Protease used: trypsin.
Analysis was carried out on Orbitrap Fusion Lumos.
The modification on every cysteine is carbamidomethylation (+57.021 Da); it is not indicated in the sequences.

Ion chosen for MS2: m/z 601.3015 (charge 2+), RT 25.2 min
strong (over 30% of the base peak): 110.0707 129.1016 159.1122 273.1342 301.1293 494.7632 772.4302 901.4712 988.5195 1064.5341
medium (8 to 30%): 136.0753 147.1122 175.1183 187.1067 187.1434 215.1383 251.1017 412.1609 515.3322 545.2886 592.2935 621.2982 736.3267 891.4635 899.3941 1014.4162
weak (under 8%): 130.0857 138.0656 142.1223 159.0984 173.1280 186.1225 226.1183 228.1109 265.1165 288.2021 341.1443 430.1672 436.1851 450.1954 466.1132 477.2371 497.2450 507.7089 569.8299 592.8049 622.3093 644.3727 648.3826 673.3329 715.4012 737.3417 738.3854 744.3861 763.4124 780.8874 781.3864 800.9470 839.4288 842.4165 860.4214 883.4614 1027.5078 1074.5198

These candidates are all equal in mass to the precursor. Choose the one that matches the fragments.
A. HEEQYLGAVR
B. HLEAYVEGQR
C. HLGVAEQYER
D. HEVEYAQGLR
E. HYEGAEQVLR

E, that is, HYEGAEQVLR.

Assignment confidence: high
Labelled peaks:
| m/z | ion |
|---|---|
| 901.47 | y8 |
| 110.07 | immonium H |
| 1064.53 | y9 |
| 273.13 | a2 |
| 301.13 | b2 |
| 772.43 | y7 |
| 412.16 | b3-18 |
| 175.12 | y1 |
| 136.08 | immonium Y |
| 515.33 | y4 |
| 592.29 | precursor-18^2+ |
| 883.46 | y8-18 |
| 644.37 | y5 |
| 715.40 | y6 |
| 430.17 | b3 |
| 288.20 | y2 |